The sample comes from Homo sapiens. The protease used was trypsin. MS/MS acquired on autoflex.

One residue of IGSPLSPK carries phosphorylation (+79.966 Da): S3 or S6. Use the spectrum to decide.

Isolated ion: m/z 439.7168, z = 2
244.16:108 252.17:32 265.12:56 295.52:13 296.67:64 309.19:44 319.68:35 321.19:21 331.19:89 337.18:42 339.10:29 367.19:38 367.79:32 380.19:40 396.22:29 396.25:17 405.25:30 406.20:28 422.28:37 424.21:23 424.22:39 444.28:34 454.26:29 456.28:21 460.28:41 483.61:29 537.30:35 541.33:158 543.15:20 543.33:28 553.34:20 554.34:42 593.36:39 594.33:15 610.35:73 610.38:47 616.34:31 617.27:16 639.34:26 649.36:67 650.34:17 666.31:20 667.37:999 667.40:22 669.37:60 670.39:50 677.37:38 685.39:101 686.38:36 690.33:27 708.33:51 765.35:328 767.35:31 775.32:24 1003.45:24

The modification must be on S3, not on S6, to fit y3 at 331.19, y4 at 444.28 and y5 at 541.33. It is on S3, making the peptide IGS[Phospho]PLSPK.

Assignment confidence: 99%
Fragment annotation: y2 244.16 | y3 331.19 | b4-H3PO4 337.18 | y4 444.28 | b6-H3PO4 537.30 | y5 541.33 | y6-H3PO4 610.35 | b6-H2O 617.27 | y7-H3PO4 667.37 | y6-H2O 690.33 | y6 708.33 | y7 765.35